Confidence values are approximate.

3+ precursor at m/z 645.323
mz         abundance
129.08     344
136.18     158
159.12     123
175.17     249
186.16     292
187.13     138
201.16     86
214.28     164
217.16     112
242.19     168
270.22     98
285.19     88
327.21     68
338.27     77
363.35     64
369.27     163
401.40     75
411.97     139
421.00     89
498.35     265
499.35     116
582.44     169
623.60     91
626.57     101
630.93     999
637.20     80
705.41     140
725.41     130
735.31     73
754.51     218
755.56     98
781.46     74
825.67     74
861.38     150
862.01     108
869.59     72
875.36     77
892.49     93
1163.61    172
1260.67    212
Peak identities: 175.17 [y1] | 186.16 [a2] | 201.16 [y3(2+)] | 214.28 [b2] | 285.19 [b3] | 401.40 [y3] | 498.35 [y4] | 499.35 [y4 M+1] | 626.57 [y5] | 825.67 [y13(2+)] | 861.38 [y14(2+)] | 869.59 [y7-NH3]
Best candidate: NVAMEMKEDFLKPPER
Match confidence: 90%
Also possible: none found
Molecular formula: C84H136N22O26S2
Calculated mass: 1932.9438 Da
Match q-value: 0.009
Protein match: Adenylate cyclase type 1 (Adcy1, O88444)
Location: 273-288
Taxon: Mus musculus
Order taken from the database: N1-V2, M4-L11, P14-E15

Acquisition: Source species: Mus musculus. Experimental condition: strain: Swiss; material: brain synaptic membrane fraction; time: postnatal day 15; extract: immunoprecipitation, on-bead tryptic digest. The sample was digested using trypsin. Note that the data were acquired on Orbitrap Fusion Lumos with HCD fragmentation. Low-resolution MS/MS; allow 0.5 m/z on fragment masses.